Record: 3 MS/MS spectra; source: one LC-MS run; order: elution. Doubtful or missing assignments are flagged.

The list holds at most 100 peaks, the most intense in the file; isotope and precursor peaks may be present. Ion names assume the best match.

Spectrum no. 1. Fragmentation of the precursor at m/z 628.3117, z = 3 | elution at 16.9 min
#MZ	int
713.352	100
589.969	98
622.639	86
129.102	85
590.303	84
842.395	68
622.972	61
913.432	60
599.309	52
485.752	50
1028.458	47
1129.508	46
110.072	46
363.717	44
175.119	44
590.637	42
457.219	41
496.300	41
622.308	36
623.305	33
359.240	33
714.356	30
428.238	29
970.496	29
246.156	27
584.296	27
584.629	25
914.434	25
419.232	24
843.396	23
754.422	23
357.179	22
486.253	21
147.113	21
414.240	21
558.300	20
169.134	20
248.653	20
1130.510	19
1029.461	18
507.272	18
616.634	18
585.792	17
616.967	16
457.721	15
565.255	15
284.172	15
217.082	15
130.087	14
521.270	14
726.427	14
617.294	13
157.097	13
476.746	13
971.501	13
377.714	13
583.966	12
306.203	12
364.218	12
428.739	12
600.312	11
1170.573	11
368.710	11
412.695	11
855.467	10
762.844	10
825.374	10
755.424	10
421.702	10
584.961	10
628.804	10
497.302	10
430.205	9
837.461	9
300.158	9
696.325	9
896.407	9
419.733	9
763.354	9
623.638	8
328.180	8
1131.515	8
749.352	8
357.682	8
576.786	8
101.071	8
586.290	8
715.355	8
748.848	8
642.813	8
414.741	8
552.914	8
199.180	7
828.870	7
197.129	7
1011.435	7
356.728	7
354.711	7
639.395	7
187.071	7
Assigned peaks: 175.12: y1 +R | 246.16: y2 +A | 359.24: y3 +L | 496.30: y4 +H | 248.65: y4(2+) | 599.31: y5 +C | 300.16: y5(2+) | 713.35: y6 +N | 357.18: y6(2+) | 842.40: y7 +E | 421.70: y7(2+) | 913.43: y8 +A | 457.22: y8(2+) | 1028.46: y9 +D | 1129.51: y10 +T | 565.26: y10(2+) | 589.97: y16(3+) | 430.21: b4 | 558.30: b5 +K | 328.18: b6(2+) +P | 754.42: b7 +V | 377.71: b7(2+) | 855.47: b8 +T | 428.24: b8(2+) | 970.50: b9 +D | 485.75: b9(2+) | 521.27: b10(2+) +A | 1170.57: b11 +E | 585.79: b11(2+) | 642.81: b12(2+) +N | 762.84: b14(2+) +CH | 696.33: y6-17 | 825.37: y7-17 | 412.70: y7-18(2+) | 896.41: y8-17 | 1011.44: y9-17 | 368.71: b7-18(2+) | 837.46: b8-18 | 419.23: b8-18(2+) | 476.75: b9-18(2+) | 576.79: b11-18(2+) | 726.43: a7 | 622.31: precursor-18(3+) | 622.64: precursor-17(3+) | 169.13: internal PV-28 | 187.07: internal DA | 197.13: internal PV | 217.08: internal TD | 110.07: immonium H | 357.68: y6(2+) M+1 | 419.73: b8-18(2+) M+1 | 428.74: b8(2+) M+1 | 457.72: y8(2+) M+1 | 486.25: b9(2+) M+1 | 497.30: y4 M+1 | 586.29: b11(2+) M+1 | 590.30: y16(3+) M+1 | 590.64: y16(3+) M+2 | 600.31: y5 M+1 | 622.97: precursor-17(3+) M+1 | 623.31: precursor-17(3+) M+2 | 623.64: precursor-17(3+) M+3 | 714.36: y6 M+1 | 715.36: y6 M+2 | 755.42: b7 M+1 | 843.40: y7 M+1 | 914.43: y8 M+1 | 971.50: b9 M+1 | 1029.46: y9 M+1 | 1130.51: y10 M+1 | 1131.52: y10 M+2
Match: DGTRKPVTDAENCHLAR
Certainty: 0.99

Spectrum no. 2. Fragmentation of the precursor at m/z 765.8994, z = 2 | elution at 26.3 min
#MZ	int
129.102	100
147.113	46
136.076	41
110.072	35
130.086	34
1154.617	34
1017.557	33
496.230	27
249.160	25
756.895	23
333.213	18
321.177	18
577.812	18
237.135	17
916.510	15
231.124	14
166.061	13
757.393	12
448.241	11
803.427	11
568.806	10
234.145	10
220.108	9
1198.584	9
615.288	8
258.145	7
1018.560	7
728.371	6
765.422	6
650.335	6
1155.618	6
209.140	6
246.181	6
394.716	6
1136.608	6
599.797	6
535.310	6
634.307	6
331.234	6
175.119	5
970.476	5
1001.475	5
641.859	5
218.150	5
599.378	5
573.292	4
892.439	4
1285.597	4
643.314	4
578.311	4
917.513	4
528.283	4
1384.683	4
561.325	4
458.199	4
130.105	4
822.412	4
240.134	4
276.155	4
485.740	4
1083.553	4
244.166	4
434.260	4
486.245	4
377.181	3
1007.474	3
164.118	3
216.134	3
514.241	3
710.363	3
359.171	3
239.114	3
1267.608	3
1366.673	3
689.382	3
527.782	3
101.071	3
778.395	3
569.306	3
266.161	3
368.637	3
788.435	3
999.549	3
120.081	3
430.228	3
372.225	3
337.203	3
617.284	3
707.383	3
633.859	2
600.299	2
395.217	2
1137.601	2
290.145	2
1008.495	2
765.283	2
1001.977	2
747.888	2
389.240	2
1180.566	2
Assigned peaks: 147.11: y1 +K | 246.18: y2 +V | 333.21: y3 +S | 448.24: y4 +D | 561.33: y5 +I | 689.38: y6 +Q | 803.43: y7 +N | 916.51: y8 +L | 1017.56: y9 +T | 1154.62: y10 +H | 577.81: y10(2+) | 641.86: y11(2+) +K | 377.18: b3 +(fo)-GYK | 514.24: b4 +H | 615.29: b5 +T | 728.37: b6 +L | 970.48: b8 +NQ | 485.74: b8(2+) | 1083.55: b9 +I | 1198.58: b10 +D | 599.80: b10(2+) | 643.31: b11(2+) +S | 1384.68: b12 +V | 129.10: y1-18 | 130.09: y1-17 | 430.23: y4-18 | 999.55: y9-18 | 1136.61: y10-18 | 568.81: y10-18(2+) | 359.17: b3-18 | 496.23: b4-18 | 710.36: b6-18 | 1180.57: b10-18 | 1267.61: b11-18 | 634.31: b11-18(2+) | 1366.67: b12-18 | 486.25: a4 | 756.90: precursor-18(2+) | 239.11: internal HT | 266.16: internal KH | 101.07: immonium Q | 110.07: immonium H | 136.08: immonium Y | 130.11: y1-18 M+1 | 569.31: y10-18(2+) M+1 | 578.31: y10(2+) M+1 | 600.30: b10(2+) M+1 | 757.39: precursor-18(2+) M+1 | 917.51: y8 M+1 | 1018.56: y9 M+1 | 1155.62: y10 M+1
Match: (fo)-GYKHTLNQIDSVK
Certainty: 0.65

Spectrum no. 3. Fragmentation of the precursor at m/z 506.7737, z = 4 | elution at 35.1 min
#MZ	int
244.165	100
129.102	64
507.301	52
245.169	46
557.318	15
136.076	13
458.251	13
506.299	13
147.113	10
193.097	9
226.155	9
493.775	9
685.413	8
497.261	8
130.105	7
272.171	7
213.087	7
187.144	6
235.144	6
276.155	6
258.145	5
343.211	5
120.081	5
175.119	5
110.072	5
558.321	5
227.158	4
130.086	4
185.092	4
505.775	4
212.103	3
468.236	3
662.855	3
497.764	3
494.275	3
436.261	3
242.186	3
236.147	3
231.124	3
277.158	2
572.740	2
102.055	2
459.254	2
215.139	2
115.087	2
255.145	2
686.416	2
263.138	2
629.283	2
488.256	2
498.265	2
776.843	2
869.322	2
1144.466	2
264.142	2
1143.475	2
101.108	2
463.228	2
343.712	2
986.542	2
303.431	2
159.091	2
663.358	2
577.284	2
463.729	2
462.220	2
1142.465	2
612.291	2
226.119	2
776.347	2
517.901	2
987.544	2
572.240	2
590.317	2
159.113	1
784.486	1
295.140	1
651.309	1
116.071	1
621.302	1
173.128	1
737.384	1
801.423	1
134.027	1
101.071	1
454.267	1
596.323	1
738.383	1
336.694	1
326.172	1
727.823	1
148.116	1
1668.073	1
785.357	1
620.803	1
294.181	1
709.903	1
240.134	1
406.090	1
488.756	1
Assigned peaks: 175.12: y1 +R | 272.17: y2 +P | 458.25: y3 +W | 557.32: y4 +V | 685.41: y5 +K | 343.21: y5(2+) | 784.49: y6 +V | 436.26: y7(2+) +S | 986.54: y8 +D | 493.78: y8(2+) | 662.86: y11(2+) +N(-nh3)QI | 463.23: b8(2+) | 577.28: b10(2+) +ID | 620.80: b11(2+) +S | 255.15: y2-17 | 468.24: b4-18 | 612.29: b11-17(2+) | 193.10: a2 | 101.07: immonium Q | 101.11: immonium K | 110.07: immonium H | 136.08: immonium Y | 159.09: immonium W | 343.71: y5(2+) M+1 | 459.25: y3 M+1 | 463.73: b8(2+) M+1 | 494.28: y8(2+) M+1 | 558.32: y4 M+1 | 621.30: b11(2+) M+1 | 663.36: y11(2+) M+1 | 686.42: y5 M+1 | 987.54: y8 M+1
Match: GYKHTLN(-nh3)QIDSVKVWPR
Certainty: 0.50
Other candidates: GYKHTLNQ(-nh3)IDSVKVWPR 0.25
The doubt is over which residue is modified.

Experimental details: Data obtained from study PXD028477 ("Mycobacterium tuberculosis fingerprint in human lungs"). Species in the dataset: Homo sapiens and Mycobacterium tuberculosis H37Rv. Sample conditions: material: exhaled breath condensate; extract: total protein, trypsin digest. The digestion used trypsin. Instrument for these spectra: Q Exactive HF-X.